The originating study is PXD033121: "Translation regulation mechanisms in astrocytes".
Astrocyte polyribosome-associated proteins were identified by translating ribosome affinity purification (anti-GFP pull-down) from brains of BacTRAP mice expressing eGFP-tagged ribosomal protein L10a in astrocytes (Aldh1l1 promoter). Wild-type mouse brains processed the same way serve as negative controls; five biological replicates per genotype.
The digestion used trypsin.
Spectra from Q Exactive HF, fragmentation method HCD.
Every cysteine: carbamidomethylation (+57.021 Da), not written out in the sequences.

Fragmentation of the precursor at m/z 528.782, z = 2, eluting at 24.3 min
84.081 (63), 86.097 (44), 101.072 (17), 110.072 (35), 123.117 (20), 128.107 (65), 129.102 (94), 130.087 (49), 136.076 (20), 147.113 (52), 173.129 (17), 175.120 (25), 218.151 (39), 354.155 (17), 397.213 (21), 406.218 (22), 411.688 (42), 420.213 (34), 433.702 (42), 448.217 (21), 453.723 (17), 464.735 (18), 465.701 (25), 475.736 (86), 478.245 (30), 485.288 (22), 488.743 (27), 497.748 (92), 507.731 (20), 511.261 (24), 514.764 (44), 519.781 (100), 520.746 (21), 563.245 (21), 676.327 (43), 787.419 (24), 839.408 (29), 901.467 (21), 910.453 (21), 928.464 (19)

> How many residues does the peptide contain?
Length: 8 residues.

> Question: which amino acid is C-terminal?
Lysine, i.e. K.

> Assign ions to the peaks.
{"Imm-K-NH3": 84.081, "Imm-L/I": 86.097, "Imm-H": 110.072, "a1": 128.107, "y1-H2O": 129.102, "y1-NH3": 130.087, "y1": 147.113, "y2": 218.151, "b6++": 420.213, "precursor-H2O++": 519.781, "y6": 787.419, "b6": 839.408, "y7": 901.467, "b7": 910.453}

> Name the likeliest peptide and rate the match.
1. [Acetyl]-LNFREHAK - 85%

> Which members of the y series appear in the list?
y1, y2, y6 and y7.

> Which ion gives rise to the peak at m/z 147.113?
m/z: 147.113 | Ion: y1 | Description: the last residue (K), charge 1+

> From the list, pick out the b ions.
b6 and b7.